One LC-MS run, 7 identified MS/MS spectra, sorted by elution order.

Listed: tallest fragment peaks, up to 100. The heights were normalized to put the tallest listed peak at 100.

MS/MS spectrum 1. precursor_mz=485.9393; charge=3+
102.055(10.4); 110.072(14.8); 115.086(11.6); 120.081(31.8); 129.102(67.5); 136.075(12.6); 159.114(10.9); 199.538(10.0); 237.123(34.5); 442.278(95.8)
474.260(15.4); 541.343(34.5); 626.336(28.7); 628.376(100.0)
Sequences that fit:
  INRGGQTTSVAVRP [good, 90%]
Modifications: none
Elemental formula: C60H106N22O20
Precursor error: +0.5 ppm
Bond coverage: 4 of 13
Precursor neutral mass: 1454.796 Da
What each peak is:
ion	m/z
y4	442.278
y5	541.343
b6	626.336
y6	628.376

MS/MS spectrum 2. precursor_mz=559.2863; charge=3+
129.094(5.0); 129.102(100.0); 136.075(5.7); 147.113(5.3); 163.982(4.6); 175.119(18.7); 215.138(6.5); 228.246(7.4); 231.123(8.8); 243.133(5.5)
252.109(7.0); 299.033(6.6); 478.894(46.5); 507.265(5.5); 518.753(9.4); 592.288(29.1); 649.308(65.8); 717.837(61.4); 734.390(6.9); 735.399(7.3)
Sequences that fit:
  LKHNFGMARPEGYR [good, 90%]
Modifications: none
Elemental formula: C74H114N24O19S
Precursor error: -2.5 ppm
Bond coverage: 5 of 13
Precursor neutral mass: 1674.837 Da
What each peak is:
ion	m/z
immonium Y	136.075
y1	175.119
HN internal	252.109
y12^3	478.894
y9^2	518.753
y10^2	592.288
y11^2	649.308
y12^2	717.837

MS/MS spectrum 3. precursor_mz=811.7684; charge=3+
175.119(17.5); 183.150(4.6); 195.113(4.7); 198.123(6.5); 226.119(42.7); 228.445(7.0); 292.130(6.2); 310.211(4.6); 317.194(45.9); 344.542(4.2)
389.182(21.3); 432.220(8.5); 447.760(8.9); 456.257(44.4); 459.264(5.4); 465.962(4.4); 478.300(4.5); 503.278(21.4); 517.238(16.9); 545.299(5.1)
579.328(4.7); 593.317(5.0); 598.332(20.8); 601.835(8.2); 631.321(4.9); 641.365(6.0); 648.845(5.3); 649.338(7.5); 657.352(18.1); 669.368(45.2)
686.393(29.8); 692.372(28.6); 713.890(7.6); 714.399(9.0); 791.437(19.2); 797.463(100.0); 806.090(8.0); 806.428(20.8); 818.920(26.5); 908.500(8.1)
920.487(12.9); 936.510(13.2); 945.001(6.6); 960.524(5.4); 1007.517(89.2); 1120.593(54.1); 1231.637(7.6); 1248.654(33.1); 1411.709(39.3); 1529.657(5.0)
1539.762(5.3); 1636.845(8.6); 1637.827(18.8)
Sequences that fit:
  RLADAAAKPQYQISEVFLDAAR [firm, 99%]
Modifications: none
Elemental formula: C108H173N31O33
Precursor error: +0.9 ppm
Bond coverage: 16 of 21
Precursor neutral mass: 2432.283 Da
What each peak is:
ion	m/z
y1	175.119
PQ-CO internal	198.123
PQ internal	226.119
QY internal	292.130
y3	317.194
PQY internal	389.182
y4	432.220
b9^2	447.760
b4	456.257
b10-NH3^2	503.278
PQYQ internal	517.238
y5	545.299
b11^2	593.317
b6	598.332
b12-NH3^2	648.845
b12^2	657.352
b7	669.368
y6	692.372
b13^2	713.890
y7	791.437
b8	797.463
precursor-NH3^3	806.090
precursor-NH3^3 M+1	806.428
y14^2	818.920
y8	920.487
b17^2	945.001
y9	1007.517
y10	1120.593
y11-NH3	1231.637
y11	1248.654
y12	1411.709
y13	1539.762
y14	1636.845

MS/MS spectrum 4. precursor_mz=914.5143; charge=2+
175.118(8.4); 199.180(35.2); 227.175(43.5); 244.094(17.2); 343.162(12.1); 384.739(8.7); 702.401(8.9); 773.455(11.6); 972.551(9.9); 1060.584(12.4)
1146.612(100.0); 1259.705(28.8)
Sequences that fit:
  LLVDQISSAQALETLAR [good, 90%]
Modifications: none
Elemental formula: C79H138N22O27
Precursor error: +2.1 ppm
Bond coverage: 7 of 16
Precursor neutral mass: 1827.014 Da
What each peak is:
ion	m/z
y1	175.118
a2	199.180
b2	227.175
DQ internal	244.094
VDQ internal	343.162
y6	702.401
y7	773.455
y9	972.551
y11	1146.612
y12	1259.705

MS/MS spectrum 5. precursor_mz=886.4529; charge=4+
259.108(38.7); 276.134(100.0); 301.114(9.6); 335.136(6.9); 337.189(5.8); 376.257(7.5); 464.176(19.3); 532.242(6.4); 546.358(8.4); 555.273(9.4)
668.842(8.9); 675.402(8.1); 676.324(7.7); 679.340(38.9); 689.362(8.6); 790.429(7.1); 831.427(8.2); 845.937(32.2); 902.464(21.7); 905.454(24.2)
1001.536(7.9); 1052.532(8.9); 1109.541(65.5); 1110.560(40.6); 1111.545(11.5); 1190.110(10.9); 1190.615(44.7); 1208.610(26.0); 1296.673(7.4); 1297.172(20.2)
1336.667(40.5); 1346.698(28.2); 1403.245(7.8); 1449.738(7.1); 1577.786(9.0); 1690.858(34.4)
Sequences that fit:
  FQYGNEIVNVFADKVQPGSLGAVGFDDEGIKTK [good, 90%]
Modifications: none
Elemental formula: C160H244N40O51
Precursor error: +2.7 ppm
Bond coverage: 14 of 32
Precursor neutral mass: 3541.782 Da
What each peak is:
ion	m/z
b2-NH3	259.108
b2	276.134
GNE internal	301.114
YGN internal	335.136
y3	376.257
YGNE internal	464.176
y5	546.358
y10^2	555.273
y13^2	668.842
y6	675.402
y7	790.429
y17^2	845.937
y8	905.454
y9	1052.532
y10	1109.541
y23^2	1190.110
y11-H2O	1190.615
y11	1208.610
y25^2	1296.673
y25^2 M+1	1297.172
y13	1336.667
y14	1449.738
y17	1690.858

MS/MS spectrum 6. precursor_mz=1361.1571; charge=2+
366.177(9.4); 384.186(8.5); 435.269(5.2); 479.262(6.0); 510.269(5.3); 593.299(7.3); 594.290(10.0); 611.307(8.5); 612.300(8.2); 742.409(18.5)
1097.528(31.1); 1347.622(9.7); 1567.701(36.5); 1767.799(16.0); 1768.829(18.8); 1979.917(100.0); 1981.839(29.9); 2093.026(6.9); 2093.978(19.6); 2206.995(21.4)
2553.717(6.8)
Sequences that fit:
  AGATTINLPDTVGYSYPSEYGELFR [good, 90%]
Modifications: none
Elemental formula: C123H181N29O41
Precursor error: +1.0 ppm
Bond coverage: 8 of 24
Precursor neutral mass: 2720.300 Da
What each peak is:
ion	m/z
b5-H2O	384.186
y3	435.269
b7-H2O	611.307
b7-NH3	612.300
b8	742.409
y9	1097.528
y11	1347.622
y13	1567.701
y15	1767.799
y17	1979.917
y18	2093.026
y19	2206.995

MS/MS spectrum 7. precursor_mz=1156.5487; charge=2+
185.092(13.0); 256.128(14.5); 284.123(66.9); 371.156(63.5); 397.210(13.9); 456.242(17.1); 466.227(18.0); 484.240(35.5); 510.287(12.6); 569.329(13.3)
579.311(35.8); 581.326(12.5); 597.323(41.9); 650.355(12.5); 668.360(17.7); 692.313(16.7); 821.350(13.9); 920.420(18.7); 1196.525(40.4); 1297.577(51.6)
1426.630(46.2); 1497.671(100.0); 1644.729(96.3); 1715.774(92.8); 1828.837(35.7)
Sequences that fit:
  SPADLLAFAETFEVENANSMR [firm, 99%]
Modifications: none
Elemental formula: C100H154N26O35S
Precursor error: +1.6 ppm
Bond coverage: 13 of 20
Precursor neutral mass: 2311.083 Da
What each peak is:
ion	m/z
b2	185.092
b3	256.128
PAD internal	284.123
b4	371.156
PADL internal	397.210
a5	456.242
b5-H2O	466.227
b5	484.240
a6	569.329
b6-H2O	579.311
PADLLA internal	581.326
b6	597.323
b7-H2O	650.355
b7	668.360
y6	692.313
y7	821.350
y8	920.420
y10	1196.525
y11	1297.577
y12	1426.630
y13	1497.671
y14	1644.729
y15	1715.774
y16	1828.837

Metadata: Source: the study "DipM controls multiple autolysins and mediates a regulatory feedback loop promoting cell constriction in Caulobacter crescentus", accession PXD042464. The sample material stems from Caulobacter vibrioides. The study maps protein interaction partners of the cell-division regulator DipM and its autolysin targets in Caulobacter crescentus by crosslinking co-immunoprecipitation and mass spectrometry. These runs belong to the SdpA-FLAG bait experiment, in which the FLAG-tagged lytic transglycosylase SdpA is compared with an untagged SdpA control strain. The sample: strain: NA1000 derivative; material: cells; extract: anti-FLAG co-immunoprecipitation after formaldehyde crosslinking. Digestion enzyme: trypsin. MS2 spectra: HCD, acquired on Q Exactive Plus.